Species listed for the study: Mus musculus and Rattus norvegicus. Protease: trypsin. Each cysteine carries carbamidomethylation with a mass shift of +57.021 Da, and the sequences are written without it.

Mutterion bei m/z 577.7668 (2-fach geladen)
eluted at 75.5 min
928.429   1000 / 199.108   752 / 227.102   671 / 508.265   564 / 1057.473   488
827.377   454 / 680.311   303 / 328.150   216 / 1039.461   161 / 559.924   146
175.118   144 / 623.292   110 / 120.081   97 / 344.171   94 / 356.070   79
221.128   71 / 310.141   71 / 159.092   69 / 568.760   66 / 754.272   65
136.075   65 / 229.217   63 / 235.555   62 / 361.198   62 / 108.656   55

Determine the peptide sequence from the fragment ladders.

Converting the precursor at m/z 577.7668 (2+) to neutral mass gives 1153.519 Da.

For the y series, read from the C-terminus and start from water plus a proton (19.018):
y1 175.118: +156.100 = R
y2 361.198: +186.080 = W
y3 508.265: +147.067 = F
y4 623.292: +115.027 = D
y5 680.311: +57.019 = G
y6 827.377: +147.066 = F
y7 928.429: +101.052 = T
y8 1057.473: +129.044 = E
Subtracting the last y ion from MH+: 97.05 = P

b-ion series, N-terminus onward, starting at 1.007 (a proton):
b2 227.102: +226.095 = a gap consistent with E + P
b3 328.150: +101.048 = T

The peptide PETFGDFWR is the match, with a theoretical mass of 1153.519 Da.

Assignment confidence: confident, 99%
Labelled peaks: y1 (175.118), y2 (361.198), y3 (508.265), y4 (623.292), y5 (680.311), y6 (827.377), y7 (928.429), y8 (1057.473), b2 (227.102), b3 (328.150), y2-NH3 (344.171), y8-H2O (1039.461), b3-H2O (310.141), a2 (199.108), prec-H2O^2 (568.760), imm F (120.081), imm W (159.092)